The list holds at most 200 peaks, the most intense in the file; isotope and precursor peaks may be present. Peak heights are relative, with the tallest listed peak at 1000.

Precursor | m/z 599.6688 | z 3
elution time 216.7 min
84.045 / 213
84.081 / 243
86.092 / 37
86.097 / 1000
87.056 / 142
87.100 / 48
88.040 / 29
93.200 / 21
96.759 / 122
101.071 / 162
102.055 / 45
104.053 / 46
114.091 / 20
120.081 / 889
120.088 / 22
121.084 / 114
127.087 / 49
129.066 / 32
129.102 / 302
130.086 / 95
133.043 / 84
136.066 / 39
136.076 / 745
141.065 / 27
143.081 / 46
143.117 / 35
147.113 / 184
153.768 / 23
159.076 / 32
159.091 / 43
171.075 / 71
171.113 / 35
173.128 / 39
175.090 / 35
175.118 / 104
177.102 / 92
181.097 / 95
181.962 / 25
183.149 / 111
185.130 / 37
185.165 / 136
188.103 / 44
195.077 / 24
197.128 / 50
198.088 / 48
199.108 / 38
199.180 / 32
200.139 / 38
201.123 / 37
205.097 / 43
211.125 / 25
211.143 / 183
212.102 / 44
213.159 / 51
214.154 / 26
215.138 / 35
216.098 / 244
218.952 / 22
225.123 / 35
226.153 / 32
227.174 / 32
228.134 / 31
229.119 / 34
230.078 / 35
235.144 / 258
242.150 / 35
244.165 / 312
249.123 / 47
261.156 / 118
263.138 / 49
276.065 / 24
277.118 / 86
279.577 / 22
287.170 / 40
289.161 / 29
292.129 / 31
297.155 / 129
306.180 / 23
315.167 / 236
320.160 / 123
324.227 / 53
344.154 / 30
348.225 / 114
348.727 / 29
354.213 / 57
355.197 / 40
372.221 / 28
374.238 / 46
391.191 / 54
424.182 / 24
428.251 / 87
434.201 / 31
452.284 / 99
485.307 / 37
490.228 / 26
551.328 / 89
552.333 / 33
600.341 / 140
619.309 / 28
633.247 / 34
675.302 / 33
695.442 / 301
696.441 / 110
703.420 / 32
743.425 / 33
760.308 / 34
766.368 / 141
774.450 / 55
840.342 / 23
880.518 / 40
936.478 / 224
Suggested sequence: NTVIPTYQNAPLIQPK
Conf.: 99%
Modifications: none | Mass error: +0.7 ppm | Cleavages seen: 9 of 15 | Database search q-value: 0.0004 | From protein: 1-alkyl-2-acetylglycerophosphocholine esterase (TRIADDRAFT_58423, B3S294) | Protein positions: 54-69 | Precursor neutral mass: 1795.985 Da | Residues whose order the peaks leave open: N1-T2, P5-Q8, N9-A10, P11-L12
Ion assignments:
147.113: y1
244.165: y2
372.221: y3
485.307: y4
695.442: y6
348.225: y6(2+)
880.518: y8
216.098: b2
315.167: b3
428.251: b4
129.102: y1-H2O
130.086: y1-NH3
226.153: y2-H2O
354.213: y3-H2O
355.197: y3-NH3
198.088: b2-H2O
297.155: b3-H2O
87.056: a1
188.103: a2
287.170: a3
324.227: internal PLI
452.284: internal PLIQ
490.228: internal PTYQ
84.045: immonium Q-NH3
84.081: immonium K-NH3
86.097: immonium L/I
101.071: immonium Q
136.076: immonium Y
87.100: immonium L/I+i
348.727: y6(2+)+i
696.441: y6+i

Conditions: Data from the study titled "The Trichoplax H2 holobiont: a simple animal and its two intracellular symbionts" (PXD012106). The material is from Trichoplax sp. H2. The sample: material: whole animals. Proteolysis: trypsin. Instrument = Q Exactive; fragmentation = HCD.